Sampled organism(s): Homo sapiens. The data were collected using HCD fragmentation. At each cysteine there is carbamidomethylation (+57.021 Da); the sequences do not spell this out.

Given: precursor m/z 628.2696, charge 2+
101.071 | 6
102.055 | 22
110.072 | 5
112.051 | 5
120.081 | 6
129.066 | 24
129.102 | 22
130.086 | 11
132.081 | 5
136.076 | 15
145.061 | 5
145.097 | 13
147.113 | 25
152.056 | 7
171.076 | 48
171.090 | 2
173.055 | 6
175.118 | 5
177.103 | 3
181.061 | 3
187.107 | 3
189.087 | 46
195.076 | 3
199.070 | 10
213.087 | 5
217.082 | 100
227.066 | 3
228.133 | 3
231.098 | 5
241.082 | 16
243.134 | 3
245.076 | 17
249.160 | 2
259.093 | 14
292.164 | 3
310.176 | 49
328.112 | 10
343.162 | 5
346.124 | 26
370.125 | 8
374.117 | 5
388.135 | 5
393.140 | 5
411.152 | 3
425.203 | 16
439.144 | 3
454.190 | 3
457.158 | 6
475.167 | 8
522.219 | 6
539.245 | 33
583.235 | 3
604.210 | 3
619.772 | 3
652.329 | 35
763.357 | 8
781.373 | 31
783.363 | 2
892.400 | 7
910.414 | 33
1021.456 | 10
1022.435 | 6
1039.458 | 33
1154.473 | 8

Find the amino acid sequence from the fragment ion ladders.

Precursor m/z = 628.2696, charge = 2+, neutral mass = 1254.525 Da.

We read the y series from the C-terminus, starting from water plus a proton (19.018):
y1 147.113: +128.095 = K
y2 310.176: +163.063 = Y
y3 425.203: +115.027 = D
y4 539.245: +114.042 = N
y5 652.329: +113.084 = L/I
y6 781.373: +129.044 = E
y7 910.414: +129.041 = E
y8 1039.458: +129.044 = E
Last y ion to MH+: 216.07 = a gap, perhaps D + T, or E + S

In the b series, reading runs from the N-terminus and begins at a proton (1.007):
b2 217.082: +216.075 = a gap, perhaps D + T, or E + S
b3 346.124: +129.042 = E
b4 475.167: +129.043 = E
b5 604.210: +129.043 = E

The steps fix (216.075 Da)EEELNDYK, where a mass stands for residues that they leave open. Leu and Ile weigh the same, so both are written L.

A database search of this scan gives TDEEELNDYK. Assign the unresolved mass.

TD weighs 216.075, for the gap of 216.075.
Whole peptide: calculated 1254.525 Da, measured 1254.525.

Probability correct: 0.99
Fragment annotation:
  217.082 b2
  310.176 y2
  189.087 a2
  652.329 y5
  539.245 y4
  1039.458 y8
  910.414 y7
  781.373 y6
  346.124 b3
  147.113 y1
  129.102 y1-H2O
  102.055 immonium E
  245.076 int. DE
  425.203 y3
  241.082 int. EE-H2O
  136.076 immonium Y
  259.093 int. EE
  130.086 y1-NH3
  328.112 b3-H2O
  1021.456 y8-H2O
  199.070 b2-H2O
  763.357 y6-H2O
  370.125 int. EEE-H2O
  475.167 b4
  892.400 y7-H2O
  1022.435 y8-NH3
  522.219 y4-NH3
  457.158 b4-H2O
  343.162 int. LND
  388.135 int. EEE
  231.098 int. EE-CO
  374.117 int. DEE
  393.140 int. NDY
  228.133 int. LN
  604.210 b5
  227.066 int. DE-H2O
  292.164 y2-H2O
  243.134 int. EL